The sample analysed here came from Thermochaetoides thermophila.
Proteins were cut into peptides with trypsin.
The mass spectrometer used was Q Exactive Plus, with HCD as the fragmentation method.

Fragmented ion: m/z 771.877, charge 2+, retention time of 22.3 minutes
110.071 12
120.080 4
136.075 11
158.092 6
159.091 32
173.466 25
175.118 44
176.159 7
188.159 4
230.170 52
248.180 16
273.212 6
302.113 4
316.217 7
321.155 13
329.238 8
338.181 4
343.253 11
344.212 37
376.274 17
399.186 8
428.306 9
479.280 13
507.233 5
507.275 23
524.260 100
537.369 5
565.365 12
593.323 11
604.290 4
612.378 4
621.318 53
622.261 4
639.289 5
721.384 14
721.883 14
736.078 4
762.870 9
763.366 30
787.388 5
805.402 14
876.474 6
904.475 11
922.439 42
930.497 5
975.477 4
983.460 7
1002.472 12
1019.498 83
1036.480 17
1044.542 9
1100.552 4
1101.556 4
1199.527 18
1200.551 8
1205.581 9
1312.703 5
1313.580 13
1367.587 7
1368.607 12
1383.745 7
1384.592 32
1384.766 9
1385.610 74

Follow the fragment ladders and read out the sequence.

The precursor is at m/z 771.877, its charge is 2+, and its neutral mass is 1541.739 Da.

y ions, from the C-terminus, starting at water plus a proton (19.018):
y1 175.118: +156.100 = R
y2 338.181: +163.063 = Y
y3 524.260: +186.079 = W
y4 639.289: +115.029 = D
y? 922.439: +283.150 = a gap that could be P + W
y? 1036.480: +114.041 = N
How far from the last y ion to MH+? 506.27 = a gap that could be N + Y, after taking off the terminal +229.16

b series, N-terminal residue first, counted from a proton (1.007):
b1 344.212: +343.205 = N with the terminal +229.16
b2 507.275: +163.063 = Y
b3 621.318: +114.043 = N
b5 805.402: +184.084 = a gap that could be P + S
b6 904.475: +99.073 = V
b7 1019.498: +115.023 = D
b8 1205.581: +186.083 = W
MH+ minus water minus the last b ion: 319.16 = a gap that could be R + Y

Sequence with mass gaps: [TMT6plex]-NYN[184.084 Da]VDWYR.

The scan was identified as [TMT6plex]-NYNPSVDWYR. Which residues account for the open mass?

Gap 184.084 -> PS (184.085)
Calculated mass 1541.747 Da; observed 1541.739 Da.

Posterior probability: 99%
Assigned peaks: y1 = 175.118, y2 = 338.181, y3 = 524.260, y4 = 639.289, y7 = 922.439, y8 = 1036.480, b1 = 344.212, b2 = 507.275, b3 = 621.318, b5 = 805.402, b6 = 904.475, b7 = 1019.498, b8 = 1205.581, y1-17 = 158.092, y2-17 = 321.155, y3-17 = 507.233, y4-17 = 622.261, b3-17 = 604.290, b5-18 = 787.388, b7-17 = 1002.472, a1 = 316.217, a2 = 479.280, a3 = 593.323, a6 = 876.474, parent-18^2+ = 762.870, parent-17^2+ = 763.366, internal-DW = 302.113, internal-PSVD = 399.186, immonium Y = 136.075, immonium W = 159.091, whole tag = 230.170
Further peaks fit a co-eluting peptide: [TMT6plex]-LVTEEENPIIR [z=2] - y5 = 612.378, b6 = 930.497, b7 = 1044.542, y9 = 1100.552